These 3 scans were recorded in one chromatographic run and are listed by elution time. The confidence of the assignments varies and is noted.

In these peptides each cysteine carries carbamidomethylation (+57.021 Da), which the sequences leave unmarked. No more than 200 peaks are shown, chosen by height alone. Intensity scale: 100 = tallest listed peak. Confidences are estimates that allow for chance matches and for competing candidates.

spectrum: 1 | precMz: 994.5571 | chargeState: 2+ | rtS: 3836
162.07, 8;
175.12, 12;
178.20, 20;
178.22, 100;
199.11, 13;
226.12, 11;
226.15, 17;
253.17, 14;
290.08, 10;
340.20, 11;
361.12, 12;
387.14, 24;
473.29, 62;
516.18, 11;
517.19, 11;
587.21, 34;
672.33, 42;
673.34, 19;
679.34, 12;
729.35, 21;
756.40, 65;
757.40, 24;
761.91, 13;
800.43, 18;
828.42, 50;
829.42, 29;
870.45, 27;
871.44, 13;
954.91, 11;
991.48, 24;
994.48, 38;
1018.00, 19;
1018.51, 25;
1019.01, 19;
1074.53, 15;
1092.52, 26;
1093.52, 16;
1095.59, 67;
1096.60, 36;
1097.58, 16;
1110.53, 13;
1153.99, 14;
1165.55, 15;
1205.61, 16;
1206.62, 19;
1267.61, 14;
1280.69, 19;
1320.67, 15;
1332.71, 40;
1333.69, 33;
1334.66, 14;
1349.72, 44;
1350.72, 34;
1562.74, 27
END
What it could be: no peptide assigned

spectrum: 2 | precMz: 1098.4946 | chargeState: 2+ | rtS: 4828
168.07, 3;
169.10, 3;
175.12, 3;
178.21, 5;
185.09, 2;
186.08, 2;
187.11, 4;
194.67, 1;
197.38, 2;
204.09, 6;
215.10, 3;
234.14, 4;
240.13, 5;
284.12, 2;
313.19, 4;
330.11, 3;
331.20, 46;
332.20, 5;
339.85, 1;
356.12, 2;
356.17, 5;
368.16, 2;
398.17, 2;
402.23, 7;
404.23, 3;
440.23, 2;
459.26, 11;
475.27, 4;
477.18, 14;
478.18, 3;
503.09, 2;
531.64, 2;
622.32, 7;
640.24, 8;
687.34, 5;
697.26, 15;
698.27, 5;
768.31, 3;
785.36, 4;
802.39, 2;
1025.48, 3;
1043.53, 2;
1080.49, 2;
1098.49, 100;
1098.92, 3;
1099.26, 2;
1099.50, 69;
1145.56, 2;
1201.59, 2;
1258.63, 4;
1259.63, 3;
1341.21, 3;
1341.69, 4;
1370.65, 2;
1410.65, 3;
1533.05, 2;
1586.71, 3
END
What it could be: not identified

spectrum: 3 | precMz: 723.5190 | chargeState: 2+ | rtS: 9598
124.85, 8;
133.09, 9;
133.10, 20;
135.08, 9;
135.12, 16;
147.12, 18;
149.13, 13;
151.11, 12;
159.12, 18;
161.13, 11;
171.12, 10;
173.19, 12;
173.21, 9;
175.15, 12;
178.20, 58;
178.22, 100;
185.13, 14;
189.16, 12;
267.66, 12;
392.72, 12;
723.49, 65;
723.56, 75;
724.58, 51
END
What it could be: not identified

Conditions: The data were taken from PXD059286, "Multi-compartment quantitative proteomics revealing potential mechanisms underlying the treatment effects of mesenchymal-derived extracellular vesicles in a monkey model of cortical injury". Sample source (organism): Macaca mulatta. Sample conditions: material: depleted plasma; health: cortical injury of primary motor cortex; time: 14 days after injury (before second infusion). Digestion protease: trypsin. These are HCD spectra acquired on Orbitrap Fusion Lumos.